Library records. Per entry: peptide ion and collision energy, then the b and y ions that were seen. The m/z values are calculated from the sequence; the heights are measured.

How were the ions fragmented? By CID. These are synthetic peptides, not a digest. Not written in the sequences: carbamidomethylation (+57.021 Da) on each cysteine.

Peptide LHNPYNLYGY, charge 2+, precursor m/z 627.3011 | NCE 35
182.081 10 <y1>
239.103 48 <y2>
251.150 10 <b2>
365.193 11 <b3>
370.180 1 <b6²⁺>
402.166 60 <y3>
426.722 7 <b7²⁺>
462.246 2 <b4>
508.253 31 <b8²⁺>
515.250 26 <y4>
536.764 70 <b9²⁺>
739.352 32 <b6>
792.356 2 <y6>
852.436 99 <b7>
889.409 12 <y7>
1003.452 3 <y8>
1015.500 100 <b8>
1072.521 35 <b9>

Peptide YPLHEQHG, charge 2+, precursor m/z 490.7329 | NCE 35
213.098 10 <y2>
261.123 14 <b2>
304.133 11 <y5²⁺>
341.157 6 <y3>
360.675 28 <y6²⁺>
374.207 8 <b3>
409.201 100 <y7²⁺>
453.217 59 <b7²⁺>
470.199 15 <y4>
511.266 9 <b4>
607.258 49 <y5>
640.309 14 <b5>
720.342 33 <y6>
768.367 11 <b6>
817.395 8 <y7>

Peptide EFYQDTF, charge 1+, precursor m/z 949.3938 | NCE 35
277.118 1 <b2>
440.182 3 <b3>
510.219 15 <y4>
568.240 15 <b4>
673.283 39 <y5>
683.267 35 <b5>
784.315 100 <b6>
820.351 3 <y6>

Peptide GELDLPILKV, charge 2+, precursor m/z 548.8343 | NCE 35
187.071 17 <b2>
246.181 46 <y2>
300.155 21 <b3>
341.747 4 <y6²⁺>
359.265 27 <y3>
415.182 21 <b4>
455.802 67 <y8²⁺>
472.349 7 <y4>
490.295 63 <b9²⁺>
520.324 16 <y9²⁺>
528.266 100 <b5>
569.402 89 <y5>
625.319 3 <b6>
682.486 29 <y6>
738.403 23 <b7>
797.513 56 <y7>
851.487 84 <b8>
910.597 57 <y8>
979.582 16 <b9>

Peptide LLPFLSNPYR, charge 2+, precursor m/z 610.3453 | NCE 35
227.175 1 <b2>
435.235 3 <y3>
497.261 100 <y8²⁺>
549.278 3 <y4>
584.381 3 <b5>
636.310 5 <y5>
671.413 2 <b6>
749.394 3 <y6>
785.456 1 <b7>
993.515 9 <y8>

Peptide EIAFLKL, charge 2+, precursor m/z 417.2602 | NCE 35
132.102 5 <y1>
243.134 13 <b2>
260.197 100 <y2>
260.678 13 <y4²⁺>
296.197 16 <y5²⁺>
314.171 1 <b3>
352.739 6 <y6²⁺>
373.281 64 <y3>
520.349 10 <y4>
574.324 5 <b5>
591.386 11 <y5>
702.419 5 <b6>
704.471 1 <y6>

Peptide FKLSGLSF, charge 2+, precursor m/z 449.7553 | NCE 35
166.086 58 <y1>
253.118 88 <y2>
276.171 44 <b2>
366.202 5 <y3>
367.216 13 <b7²⁺>
376.221 2 <y7²⁺>
389.255 12 <b3>
423.224 17 <y4>
476.287 28 <b4>
510.256 12 <y5>
533.308 6 <b5>
623.340 54 <y6>
646.392 97 <b6>
733.424 100 <b7>
751.435 11 <y7>

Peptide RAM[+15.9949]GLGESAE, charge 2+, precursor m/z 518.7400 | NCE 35
148.060 7 <y1>
219.098 17 <y2>
228.146 3 <b2>
306.130 20 <y3>
366.179 3 <b7²⁺>
375.181 14 <b3>
409.695 10 <b8²⁺>
432.202 7 <b4>
435.172 3 <y4>
445.213 61 <b9²⁺>
492.194 31 <y5>
545.286 42 <b5>
602.308 3 <b6>
605.278 3 <y6>
662.299 13 <y7>
731.350 62 <b7>
809.335 4 <y8>
818.383 39 <b8>
889.420 100 <b9>

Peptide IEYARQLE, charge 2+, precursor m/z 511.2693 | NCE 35
148.060 3 <y1>
243.134 41 <b2>
261.145 5 <y2>
381.201 5 <b6²⁺>
389.203 2 <y3>
390.206 11 <y6²⁺>
406.197 7 <b3>
437.743 18 <b7²⁺>
454.727 2 <y7²⁺>
477.234 17 <b4>
545.304 50 <y4>
616.341 16 <y5>
633.336 4 <b5>
761.394 12 <b6>
779.405 100 <y6>
874.478 23 <b7>
908.447 5 <y7>

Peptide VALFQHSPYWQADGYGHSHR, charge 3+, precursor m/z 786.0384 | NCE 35
268.638 3 <y4²⁺>
284.197 8 <b3>
297.149 5 <y5²⁺>
312.178 8 <y2>
378.680 5 <y6²⁺>
399.210 17 <y3>
407.191 59 <y7²⁺>
431.265 5 <b4>
464.705 7 <y8²⁺>
500.223 10 <y9²⁺>
522.269 5 <b9²⁺>
536.269 14 <y4>
559.324 10 <b5>
564.253 8 <y10²⁺>
593.290 37 <y5>
615.309 19 <b10²⁺>
657.292 27 <y11²⁺>
679.338 20 <b11²⁺>
696.383 27 <b6>
714.857 15 <b12²⁺>
738.824 14 <y12²⁺>
756.354 22 <y6>
772.370 10 <b13²⁺>
800.881 3 <b14²⁺>
813.375 44 <y7>
830.866 88 <y14²⁺>
880.468 2 <b8>
882.412 5 <b15²⁺>
899.396 100 <y15²⁺>
910.923 10 <b16²⁺>
928.402 37 <y8>
963.425 19 <y16²⁺>
979.453 14 <b17²⁺>
999.439 41 <y9>
1022.969 10 <b18²⁺>
1036.959 53 <y17²⁺>
1043.531 27 <b9>
1091.498 24 <b19²⁺>
1093.501 24 <y18²⁺>
1127.498 15 <y10>
1229.610 12 <b10>
1313.577 3 <y11>
1357.669 5 <b11>
1428.706 3 <b12>
1543.733 24 <b13>
1573.693 3 <y13>

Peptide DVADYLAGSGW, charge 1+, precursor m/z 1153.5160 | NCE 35
477.209 11 <y5>
564.230 5 <b5>
590.293 13 <y6>
677.314 32 <b6>
748.351 54 <b7>
753.357 8 <y7>
805.373 41 <b8>
868.384 5 <y8>
892.405 100 <b9>
939.421 11 <y9>
949.426 31 <b10>
1038.489 2 <y10>

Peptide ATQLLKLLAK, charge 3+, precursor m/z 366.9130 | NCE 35
147.113 2 <y1>
173.092 14 <b2>
218.150 2 <y2>
222.663 3 <y4²⁺>
286.710 6 <y5²⁺>
328.211 5 <b6²⁺>
331.234 5 <y3>
343.252 9 <y6²⁺>
384.753 2 <b7²⁺>
399.794 13 <y7²⁺>
414.235 3 <b4>
444.318 12 <y4>
463.823 100 <y8²⁺>
476.813 2 <b9²⁺>
514.347 36 <y9²⁺>
527.319 4 <b5>

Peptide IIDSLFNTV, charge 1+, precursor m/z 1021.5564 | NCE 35
342.202 3 <b3>
429.234 12 <b4>
480.245 6 <y4>
542.318 24 <b5>
593.329 6 <y5>
680.361 5 <y6>
689.387 47 <b6>
795.388 7 <y7>
803.430 42 <b7>
904.477 100 <b8>

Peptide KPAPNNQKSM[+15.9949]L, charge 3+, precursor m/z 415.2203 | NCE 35
132.102 6 <y1>
226.155 6 <b2>
254.648 1 <b5²⁺>
279.137 2 <y2>
297.192 2 <b3>
311.669 9 <b6²⁺>
366.169 37 <y3>
368.687 4 <y6²⁺>
375.698 15 <b7²⁺>
394.245 70 <b4>
439.746 5 <b8²⁺>
474.234 6 <y8²⁺>
483.262 6 <b9²⁺>
494.264 16 <y4>
508.288 6 <b5>
509.753 6 <y9²⁺>
556.779 100 <b10²⁺>
622.323 6 <y5>
736.366 1 <y6>